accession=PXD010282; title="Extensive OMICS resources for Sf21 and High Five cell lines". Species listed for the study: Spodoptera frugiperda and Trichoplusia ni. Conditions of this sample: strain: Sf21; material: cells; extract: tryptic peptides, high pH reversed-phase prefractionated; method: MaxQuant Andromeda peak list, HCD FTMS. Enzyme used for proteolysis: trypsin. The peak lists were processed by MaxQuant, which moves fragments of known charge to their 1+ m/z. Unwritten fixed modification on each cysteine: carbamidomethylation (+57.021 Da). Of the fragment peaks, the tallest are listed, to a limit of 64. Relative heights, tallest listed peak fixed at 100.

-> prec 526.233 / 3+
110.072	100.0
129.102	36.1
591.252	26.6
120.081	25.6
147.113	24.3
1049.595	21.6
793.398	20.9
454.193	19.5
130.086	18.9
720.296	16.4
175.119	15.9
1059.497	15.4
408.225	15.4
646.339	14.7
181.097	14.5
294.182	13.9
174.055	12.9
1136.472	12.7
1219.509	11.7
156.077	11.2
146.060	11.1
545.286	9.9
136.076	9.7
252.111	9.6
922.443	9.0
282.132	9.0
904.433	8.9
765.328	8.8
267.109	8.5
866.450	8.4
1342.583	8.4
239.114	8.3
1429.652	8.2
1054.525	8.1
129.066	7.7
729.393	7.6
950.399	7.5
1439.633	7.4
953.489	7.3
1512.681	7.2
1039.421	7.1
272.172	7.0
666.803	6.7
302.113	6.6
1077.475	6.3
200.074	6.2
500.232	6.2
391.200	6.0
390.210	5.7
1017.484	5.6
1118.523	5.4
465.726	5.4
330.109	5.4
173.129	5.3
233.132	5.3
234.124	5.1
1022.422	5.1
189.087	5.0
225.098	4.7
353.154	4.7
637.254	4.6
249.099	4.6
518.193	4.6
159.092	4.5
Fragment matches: 147.113 y1 | 294.182 y2 | 408.225 y3 | 545.286 y4 | 646.339 y5 | 793.398 y6 | 922.443 y7 | 1059.497 y8 | 666.803 y11^2 | 1429.652 y12 | 302.113 b3 | 518.193 b5 | 129.102 y1-H2O | 130.086 y1-NH3 | 391.200 y3-NH3 | 904.433 y7-H2O | 181.097 b2-CH4SO | 454.193 b5-CH4SO | 591.252 b6-CH4SO | 720.296 b7-CH4SO | 1219.509 b11-CH4SO | 239.114 TH internal | 249.099 EH-H2O internal | 252.111 HN internal | 267.109 EH internal | 637.254 PGSEHE internal | 110.072 H immonium | 120.081 F immonium
Suggested sequence: M[+15.9949]PGSEHEFTHNFK (99%)
Matched intensity: 62%
Backbone bonds with an ion: 11 of 12
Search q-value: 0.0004
Observed mass: 1575.677 Da
Order not fixed by the main ion series: S4-E5